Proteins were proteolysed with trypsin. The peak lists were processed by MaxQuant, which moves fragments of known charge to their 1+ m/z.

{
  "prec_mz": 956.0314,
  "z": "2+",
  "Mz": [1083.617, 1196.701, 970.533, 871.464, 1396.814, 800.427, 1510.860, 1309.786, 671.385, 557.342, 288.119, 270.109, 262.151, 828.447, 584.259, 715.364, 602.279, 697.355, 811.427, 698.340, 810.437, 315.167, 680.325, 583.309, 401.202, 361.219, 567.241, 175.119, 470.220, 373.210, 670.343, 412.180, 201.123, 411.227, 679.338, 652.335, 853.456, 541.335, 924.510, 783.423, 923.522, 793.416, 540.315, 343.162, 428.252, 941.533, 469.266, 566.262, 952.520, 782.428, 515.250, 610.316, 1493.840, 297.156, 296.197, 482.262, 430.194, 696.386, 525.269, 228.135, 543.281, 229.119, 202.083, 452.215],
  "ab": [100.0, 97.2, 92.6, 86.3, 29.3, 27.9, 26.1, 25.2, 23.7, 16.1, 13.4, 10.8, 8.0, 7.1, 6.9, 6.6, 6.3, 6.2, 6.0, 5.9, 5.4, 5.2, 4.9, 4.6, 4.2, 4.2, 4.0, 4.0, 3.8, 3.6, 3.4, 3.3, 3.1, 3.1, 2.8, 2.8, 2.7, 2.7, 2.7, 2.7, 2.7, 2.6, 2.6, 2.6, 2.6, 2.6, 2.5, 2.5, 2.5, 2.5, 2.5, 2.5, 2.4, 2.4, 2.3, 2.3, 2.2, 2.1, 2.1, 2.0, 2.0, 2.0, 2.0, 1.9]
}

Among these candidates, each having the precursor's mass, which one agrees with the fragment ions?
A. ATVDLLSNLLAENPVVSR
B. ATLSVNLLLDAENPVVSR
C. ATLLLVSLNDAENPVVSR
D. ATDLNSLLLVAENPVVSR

It is D, ATDLNSLLLVAENPVVSR.

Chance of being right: 99%
Peaks accounted for:
- 175.119: y1
- 201.123: int SL
- 202.083: int NS
- 228.135: int LN
- 229.119: int DL
- 262.151: y2
- 270.109: b3-18
- 288.119: b3
- 296.197: int PVV
- 297.156: int LNS-18
- 315.167: int LNS
- 343.162: int DLN
- 361.219: y3
- 373.210: a4
- 401.202: b4
- 428.252: int LNSL
- 430.194: int DLNS
- 515.250: b5
- 540.315: y5-17
- 557.342: y5
- 602.279: b6
- 671.385: y6
- 697.355: b7-18
- 698.340: b7-17
- 715.364: b7
- 800.427: y7
- 810.437: b8-18
- 811.427: b8-17
- 828.447: b8
- 853.456: y8-18
- 871.464: y8
- 923.522: b9-18
- 924.510: b9-17
- 941.533: b9
- 952.520: y9-18
- 970.533: y9
- 1083.617: y10
- 1196.701: y11
- 1309.786: y12
- 1396.814: y13
- 1493.840: y14-17
- 1510.860: y14